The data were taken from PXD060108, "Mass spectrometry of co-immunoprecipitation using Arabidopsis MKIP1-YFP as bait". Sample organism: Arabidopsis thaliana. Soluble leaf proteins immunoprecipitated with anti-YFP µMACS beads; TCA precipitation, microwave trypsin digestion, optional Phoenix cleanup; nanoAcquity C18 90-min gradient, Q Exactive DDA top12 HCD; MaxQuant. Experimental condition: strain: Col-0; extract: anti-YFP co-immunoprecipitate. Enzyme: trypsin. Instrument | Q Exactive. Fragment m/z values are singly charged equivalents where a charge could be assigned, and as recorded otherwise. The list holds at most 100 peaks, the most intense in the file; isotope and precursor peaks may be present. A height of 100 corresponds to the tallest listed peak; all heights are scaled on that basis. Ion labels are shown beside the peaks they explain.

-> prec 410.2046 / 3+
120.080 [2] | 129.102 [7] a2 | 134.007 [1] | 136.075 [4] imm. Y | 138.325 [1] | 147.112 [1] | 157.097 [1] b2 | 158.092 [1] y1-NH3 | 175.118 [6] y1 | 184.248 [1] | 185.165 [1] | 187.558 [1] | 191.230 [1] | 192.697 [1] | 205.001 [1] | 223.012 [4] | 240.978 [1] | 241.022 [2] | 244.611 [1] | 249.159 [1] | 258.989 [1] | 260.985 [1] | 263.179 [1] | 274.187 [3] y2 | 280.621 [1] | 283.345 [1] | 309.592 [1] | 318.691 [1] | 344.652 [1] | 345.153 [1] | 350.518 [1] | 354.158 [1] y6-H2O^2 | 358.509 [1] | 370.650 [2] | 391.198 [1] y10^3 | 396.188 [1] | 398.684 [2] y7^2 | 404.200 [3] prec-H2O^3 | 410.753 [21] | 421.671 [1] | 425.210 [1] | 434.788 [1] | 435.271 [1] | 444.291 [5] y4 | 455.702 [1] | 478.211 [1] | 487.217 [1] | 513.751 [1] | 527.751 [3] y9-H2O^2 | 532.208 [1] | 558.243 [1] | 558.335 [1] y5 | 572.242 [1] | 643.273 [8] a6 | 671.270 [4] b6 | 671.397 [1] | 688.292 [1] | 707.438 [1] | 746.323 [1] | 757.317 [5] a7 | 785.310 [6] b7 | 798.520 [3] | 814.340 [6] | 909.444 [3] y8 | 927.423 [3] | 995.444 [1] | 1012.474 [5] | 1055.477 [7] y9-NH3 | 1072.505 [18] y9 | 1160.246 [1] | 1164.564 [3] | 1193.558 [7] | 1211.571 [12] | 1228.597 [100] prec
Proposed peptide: GVYIAENGLVR + a calcium ion in place of two protons (+37.947 Da) (site open) [90%]